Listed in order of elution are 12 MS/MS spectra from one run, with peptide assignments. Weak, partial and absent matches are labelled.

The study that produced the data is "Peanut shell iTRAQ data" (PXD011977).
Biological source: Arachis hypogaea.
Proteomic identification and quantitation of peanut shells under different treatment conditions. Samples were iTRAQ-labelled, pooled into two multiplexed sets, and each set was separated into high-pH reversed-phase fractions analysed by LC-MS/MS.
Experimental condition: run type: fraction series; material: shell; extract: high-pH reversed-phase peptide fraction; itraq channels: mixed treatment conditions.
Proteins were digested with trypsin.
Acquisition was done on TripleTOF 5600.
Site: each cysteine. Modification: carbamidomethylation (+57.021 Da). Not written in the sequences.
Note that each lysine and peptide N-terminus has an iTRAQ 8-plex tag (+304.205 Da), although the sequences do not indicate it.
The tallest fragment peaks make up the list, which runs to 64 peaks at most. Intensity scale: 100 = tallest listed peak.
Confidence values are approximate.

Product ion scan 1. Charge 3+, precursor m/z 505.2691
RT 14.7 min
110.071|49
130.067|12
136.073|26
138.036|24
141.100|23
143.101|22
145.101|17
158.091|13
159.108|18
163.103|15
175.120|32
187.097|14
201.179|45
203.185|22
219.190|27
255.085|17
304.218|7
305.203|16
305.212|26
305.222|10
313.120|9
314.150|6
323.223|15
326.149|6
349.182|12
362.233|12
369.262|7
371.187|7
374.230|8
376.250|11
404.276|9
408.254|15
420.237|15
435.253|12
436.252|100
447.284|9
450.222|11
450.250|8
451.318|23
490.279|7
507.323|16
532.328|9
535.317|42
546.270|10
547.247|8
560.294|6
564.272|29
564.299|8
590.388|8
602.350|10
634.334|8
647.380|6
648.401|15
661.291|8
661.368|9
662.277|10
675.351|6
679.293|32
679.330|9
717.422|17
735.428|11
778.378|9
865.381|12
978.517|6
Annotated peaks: 175.120: y1 +R, 349.182: y3 +SS, 450.222: y4 +T, 564.272: y5 +N, 679.293: y6 +D, 778.378: y7 +V, 865.381: y8 +S, 436.252: b1 +M, 535.317: b2 +V, 648.401: b3 +L, 735.428: b4 +S, 158.091: y1-17, 546.270: y5-18, 547.247: y5-17, 661.291: y6-18, 662.277: y6-17, 717.422: b4-18, 408.254: a1, 507.323: a2, 305.212: tag ion
Call: MVLSVDNTSSR isolated at M+1, 0.99
Bonds covered: 9 of 10

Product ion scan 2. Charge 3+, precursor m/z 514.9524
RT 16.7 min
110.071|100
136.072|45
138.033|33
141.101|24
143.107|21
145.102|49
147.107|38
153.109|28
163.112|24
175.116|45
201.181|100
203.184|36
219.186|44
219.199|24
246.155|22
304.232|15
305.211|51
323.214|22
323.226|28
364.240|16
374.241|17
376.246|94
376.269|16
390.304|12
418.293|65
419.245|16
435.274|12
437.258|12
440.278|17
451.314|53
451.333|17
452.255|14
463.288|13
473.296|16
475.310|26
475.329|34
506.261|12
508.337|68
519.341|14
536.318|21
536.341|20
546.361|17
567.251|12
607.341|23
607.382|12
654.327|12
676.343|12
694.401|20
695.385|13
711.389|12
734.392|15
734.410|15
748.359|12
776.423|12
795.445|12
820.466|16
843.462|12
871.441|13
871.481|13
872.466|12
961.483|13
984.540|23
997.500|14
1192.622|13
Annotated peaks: 175.116: y1 +R, 435.274: y3 +FL, 536.318: y4 +T, 694.401: y6 +SA, 795.445: y7 +T, 997.500: y9 +N(deam)S, 376.246: b1 +A, 475.310: b2 +V, 546.361: b3 +A
Call: AVAN(deam)STSATFLR, 0.90
Bonds covered: 8 of 11

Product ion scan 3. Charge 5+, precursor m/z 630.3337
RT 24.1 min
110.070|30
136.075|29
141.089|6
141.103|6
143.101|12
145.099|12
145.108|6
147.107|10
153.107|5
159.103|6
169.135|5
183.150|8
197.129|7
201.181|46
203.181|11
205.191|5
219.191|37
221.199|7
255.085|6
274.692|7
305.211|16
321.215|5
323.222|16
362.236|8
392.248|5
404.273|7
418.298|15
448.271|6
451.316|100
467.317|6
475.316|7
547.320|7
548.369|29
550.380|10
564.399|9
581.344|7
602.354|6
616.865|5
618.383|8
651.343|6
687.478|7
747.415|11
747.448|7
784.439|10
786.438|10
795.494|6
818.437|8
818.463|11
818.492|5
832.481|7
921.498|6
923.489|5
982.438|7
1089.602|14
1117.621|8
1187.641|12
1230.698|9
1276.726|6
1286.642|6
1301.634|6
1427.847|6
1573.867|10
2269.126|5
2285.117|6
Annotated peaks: -
Call: none found

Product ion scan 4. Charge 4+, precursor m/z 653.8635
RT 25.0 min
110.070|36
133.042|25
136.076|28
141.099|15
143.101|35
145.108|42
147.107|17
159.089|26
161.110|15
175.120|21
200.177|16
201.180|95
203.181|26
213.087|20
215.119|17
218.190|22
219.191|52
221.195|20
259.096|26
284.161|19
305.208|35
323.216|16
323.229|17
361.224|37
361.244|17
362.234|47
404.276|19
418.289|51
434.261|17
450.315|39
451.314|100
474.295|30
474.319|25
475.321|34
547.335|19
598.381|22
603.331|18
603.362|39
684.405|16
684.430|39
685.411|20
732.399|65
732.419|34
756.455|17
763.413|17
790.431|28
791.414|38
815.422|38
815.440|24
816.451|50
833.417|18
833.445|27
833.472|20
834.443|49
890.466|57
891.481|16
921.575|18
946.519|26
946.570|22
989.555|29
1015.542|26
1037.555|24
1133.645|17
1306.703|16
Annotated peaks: -
Call: no peptide assigned

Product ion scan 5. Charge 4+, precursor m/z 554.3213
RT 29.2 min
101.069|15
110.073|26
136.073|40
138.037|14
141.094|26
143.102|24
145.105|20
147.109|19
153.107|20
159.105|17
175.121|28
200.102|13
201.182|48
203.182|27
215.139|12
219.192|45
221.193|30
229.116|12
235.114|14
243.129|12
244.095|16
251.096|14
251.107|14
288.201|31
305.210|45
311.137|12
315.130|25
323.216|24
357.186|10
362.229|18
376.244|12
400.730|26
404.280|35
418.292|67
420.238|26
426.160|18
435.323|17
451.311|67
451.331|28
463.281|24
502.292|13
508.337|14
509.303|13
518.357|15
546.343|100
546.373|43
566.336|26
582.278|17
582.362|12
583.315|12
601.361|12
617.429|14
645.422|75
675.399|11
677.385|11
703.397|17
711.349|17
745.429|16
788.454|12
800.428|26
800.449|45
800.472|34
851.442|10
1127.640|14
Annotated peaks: 451.311: y1 +K, 566.336: y2 +D, 703.397: y3 +H, 800.449: y4 +P, 400.730: y4^2+, 1127.640: y7 +DLV, 418.292: b1 +L, 546.343: b2 +Q, 645.422: b3 +V, 518.357: a2, 617.429: a3, 101.069: immonium Q, 110.073: immonium H, 305.210: tag ion
Call: LQVIEAQDLVPHDK isolated at M+1, 0.90; or LQVIEAQ(deam)DLVPHDK, 0.05
Deamidation and a 13C precursor both add about 1 Da.
Bonds covered: 8 of 13

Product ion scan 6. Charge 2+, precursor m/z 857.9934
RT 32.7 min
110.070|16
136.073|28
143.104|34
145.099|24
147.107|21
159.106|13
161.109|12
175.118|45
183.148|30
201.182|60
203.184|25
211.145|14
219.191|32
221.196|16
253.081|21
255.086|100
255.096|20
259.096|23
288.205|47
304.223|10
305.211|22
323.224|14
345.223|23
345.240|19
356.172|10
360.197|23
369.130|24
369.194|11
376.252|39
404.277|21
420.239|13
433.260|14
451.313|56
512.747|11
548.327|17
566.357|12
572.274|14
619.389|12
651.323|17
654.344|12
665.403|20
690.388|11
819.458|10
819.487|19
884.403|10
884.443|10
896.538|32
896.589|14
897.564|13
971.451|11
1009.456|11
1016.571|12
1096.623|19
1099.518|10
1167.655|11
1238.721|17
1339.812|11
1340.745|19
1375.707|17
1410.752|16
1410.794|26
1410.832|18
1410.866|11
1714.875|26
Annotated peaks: 175.118: y1 +R, 345.223: y3 +AV, 896.538: y8, 1096.623: y10 +AE, 1167.655: y11 +A, 1238.721: y12 +A, 376.252: b1 +A, 548.327: b3 +TA, 819.458: b6 +AAE, 305.211: tag ion
Call: ATAAAEPLLLN(deam)AVR, 0.65

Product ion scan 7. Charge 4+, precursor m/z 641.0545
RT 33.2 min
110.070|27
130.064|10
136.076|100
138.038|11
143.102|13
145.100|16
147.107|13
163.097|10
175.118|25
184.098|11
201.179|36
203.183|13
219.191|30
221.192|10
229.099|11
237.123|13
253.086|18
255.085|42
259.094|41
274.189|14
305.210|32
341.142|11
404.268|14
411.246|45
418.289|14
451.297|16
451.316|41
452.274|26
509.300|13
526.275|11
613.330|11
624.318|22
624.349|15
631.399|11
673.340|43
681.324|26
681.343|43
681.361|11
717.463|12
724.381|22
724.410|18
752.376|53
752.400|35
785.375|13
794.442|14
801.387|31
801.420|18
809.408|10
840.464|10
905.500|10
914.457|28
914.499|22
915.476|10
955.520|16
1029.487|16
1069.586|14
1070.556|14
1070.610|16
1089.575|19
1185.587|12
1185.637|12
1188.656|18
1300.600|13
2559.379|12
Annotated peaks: 175.118: y1 +R, 274.189: y2 +V, 411.246: y3 +H, 526.275: y4 +D, 673.340: y5 +F, 801.387: y6 +Q, 914.499: y7 +L, 1070.556: y9 +GV, 1185.587: y10 +N(deam), 1300.600: y11 +D, 452.274: b1 +F, 509.300: b2 +G, 624.318: b3 +N(deam), 681.343: b4 +G, 752.400: b5 +A, 1029.487: b7 +YN, 110.070: immonium H, 136.076: immonium Y, 305.210: tag ion
Call: FGN(deam)GAYNTMDN(deam)GVLQFDHVR, 0.98
Bonds covered: 16 of 19

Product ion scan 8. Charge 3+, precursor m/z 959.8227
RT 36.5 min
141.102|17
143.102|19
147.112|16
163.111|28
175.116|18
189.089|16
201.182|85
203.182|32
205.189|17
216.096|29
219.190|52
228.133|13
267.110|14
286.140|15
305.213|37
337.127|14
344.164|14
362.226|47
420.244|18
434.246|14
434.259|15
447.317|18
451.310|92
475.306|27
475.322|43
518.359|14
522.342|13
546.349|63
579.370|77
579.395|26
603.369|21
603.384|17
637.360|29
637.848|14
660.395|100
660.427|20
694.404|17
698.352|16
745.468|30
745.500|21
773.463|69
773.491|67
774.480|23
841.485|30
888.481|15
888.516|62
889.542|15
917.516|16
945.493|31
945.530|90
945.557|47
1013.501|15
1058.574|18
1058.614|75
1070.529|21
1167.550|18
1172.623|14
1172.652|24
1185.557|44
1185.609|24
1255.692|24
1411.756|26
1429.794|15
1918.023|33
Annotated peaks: 451.310: y1 +K, 579.370: y3 +GA, 694.404: y4 +D, 841.485: y5 +F, 1013.501: y7 +GD, 1070.529: y8 +G, 1185.557: y9 +D, 475.322: b2 +GL, 546.349: b3 +A, 603.384: b4 +G, 660.395: b5 +G, 773.491: b6 +L, 888.516: b7 +N(deam), 945.530: b8 +G, 1058.614: b9 +L, 1172.652: b10 +N, 1167.550: y9-18, 1255.692: b11-18, 447.317: a2, 518.359: a3, 216.096: internal NT, 228.133: internal LN, 286.140: internal GLN(deam), 305.213: tag ion
Call: GLAGGLN(deam)GLNTSSMIDGGDFDGAK isolated at M+1, 0.90
Bonds covered: 16 of 23

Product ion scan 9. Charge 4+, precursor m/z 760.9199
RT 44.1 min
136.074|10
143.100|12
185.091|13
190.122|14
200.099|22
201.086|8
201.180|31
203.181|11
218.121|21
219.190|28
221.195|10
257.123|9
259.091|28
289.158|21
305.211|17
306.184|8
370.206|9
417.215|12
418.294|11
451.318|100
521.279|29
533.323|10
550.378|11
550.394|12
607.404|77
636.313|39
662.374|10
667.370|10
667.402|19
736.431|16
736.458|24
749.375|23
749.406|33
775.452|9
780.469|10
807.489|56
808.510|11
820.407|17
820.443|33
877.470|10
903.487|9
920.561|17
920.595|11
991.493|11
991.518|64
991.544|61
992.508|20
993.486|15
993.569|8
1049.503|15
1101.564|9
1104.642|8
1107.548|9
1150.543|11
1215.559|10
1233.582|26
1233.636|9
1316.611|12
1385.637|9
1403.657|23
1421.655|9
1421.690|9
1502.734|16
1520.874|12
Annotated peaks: 451.318: y1 +K, 550.394: y2 +V, 607.404: y3 +G, 736.458: y4 +E, 807.489: y5 +A, 920.561: y6 +I, 521.279: b2 +TN(deam), 636.313: b3 +D, 749.406: b4 +L, 820.443: b5 +A, 877.470: b6 +G, 1049.503: b8 +DG, 1150.543: b9 +T, 1233.582: b10-18, 1421.655: b12-18, 257.123: internal AQG, 370.206: internal LAQG, 305.211: tag ion
Call: TN(deam)DLAGDGTTTSVVLAQGLIAEGVK isolated at M+1, 0.85
Bonds covered: 13 of 24

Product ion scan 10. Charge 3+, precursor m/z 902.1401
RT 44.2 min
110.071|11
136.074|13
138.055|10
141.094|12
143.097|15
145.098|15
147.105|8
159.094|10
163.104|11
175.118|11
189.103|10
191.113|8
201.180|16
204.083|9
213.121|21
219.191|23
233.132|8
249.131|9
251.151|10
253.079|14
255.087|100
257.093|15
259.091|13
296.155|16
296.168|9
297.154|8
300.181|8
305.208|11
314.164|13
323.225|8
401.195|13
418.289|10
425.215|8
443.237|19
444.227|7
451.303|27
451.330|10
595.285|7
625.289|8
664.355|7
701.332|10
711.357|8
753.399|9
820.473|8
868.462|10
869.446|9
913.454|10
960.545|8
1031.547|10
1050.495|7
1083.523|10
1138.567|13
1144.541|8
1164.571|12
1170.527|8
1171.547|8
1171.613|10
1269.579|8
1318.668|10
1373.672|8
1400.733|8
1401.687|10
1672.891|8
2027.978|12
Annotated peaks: 175.118: y1 +R, 868.462: b12^2+, 110.071: immonium H
Call: NEMLRDDLSLPFHRDCLIR, 0.25; or LMDIDSEHLGIPEAEYQAIVR isolated at M+1, 0.20
Another sequence also explains some of the peaks.

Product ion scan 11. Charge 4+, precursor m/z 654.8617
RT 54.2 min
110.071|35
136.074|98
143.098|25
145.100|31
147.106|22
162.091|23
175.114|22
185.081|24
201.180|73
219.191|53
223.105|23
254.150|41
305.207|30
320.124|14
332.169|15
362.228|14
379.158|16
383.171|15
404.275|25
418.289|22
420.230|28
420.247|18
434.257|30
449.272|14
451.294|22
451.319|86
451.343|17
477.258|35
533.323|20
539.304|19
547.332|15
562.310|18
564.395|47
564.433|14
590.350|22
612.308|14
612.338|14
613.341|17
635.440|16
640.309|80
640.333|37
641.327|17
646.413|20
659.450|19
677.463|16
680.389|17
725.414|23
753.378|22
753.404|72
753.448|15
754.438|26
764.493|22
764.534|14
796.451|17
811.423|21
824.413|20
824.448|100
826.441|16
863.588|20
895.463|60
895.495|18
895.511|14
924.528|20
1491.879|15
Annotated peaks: -
Call: unidentified

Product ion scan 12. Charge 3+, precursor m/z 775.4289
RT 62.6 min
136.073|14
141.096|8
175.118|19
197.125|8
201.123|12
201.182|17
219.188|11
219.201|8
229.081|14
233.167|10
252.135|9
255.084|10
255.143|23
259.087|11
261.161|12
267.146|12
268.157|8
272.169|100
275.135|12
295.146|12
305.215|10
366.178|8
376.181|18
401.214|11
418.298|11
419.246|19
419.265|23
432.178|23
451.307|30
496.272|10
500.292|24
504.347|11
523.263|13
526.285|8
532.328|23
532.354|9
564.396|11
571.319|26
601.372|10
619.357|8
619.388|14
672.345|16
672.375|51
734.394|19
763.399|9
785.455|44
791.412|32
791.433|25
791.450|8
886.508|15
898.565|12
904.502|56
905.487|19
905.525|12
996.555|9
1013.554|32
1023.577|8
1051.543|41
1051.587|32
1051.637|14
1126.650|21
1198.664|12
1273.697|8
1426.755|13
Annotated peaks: 175.118: y1 +R, 272.169: y2 +P, 401.214: y3 +E, 500.292: y4 +V, 571.319: y5 +A, 672.375: y6 +T, 785.455: y7 +L, 1013.554: y9 +DL, 1126.650: y10 +L, 1273.697: y11 +F, 734.394: b4, 791.412: b5 +G, 904.502: b6 +I, 1051.587: b7 +F, 1198.664: b8 +F, 1426.755: b10 +LD, 255.143: y2-17, 996.555: y9-17, 601.372: b3-18, 886.508: b6-18, 504.347: a2, 1023.577: a7, 201.123: internal LS, 233.167: internal IF-28, 261.161: internal IF, 295.146: internal FF, 305.215: tag ion
Call: NLSN(deam)GIFFLDLLTAVEPR, 0.95; or N(deam)LSNGIFFLDLLTAVEPR, 0.05
Too few site-determining ions to place the modification firmly.
Bonds covered: 14 of 17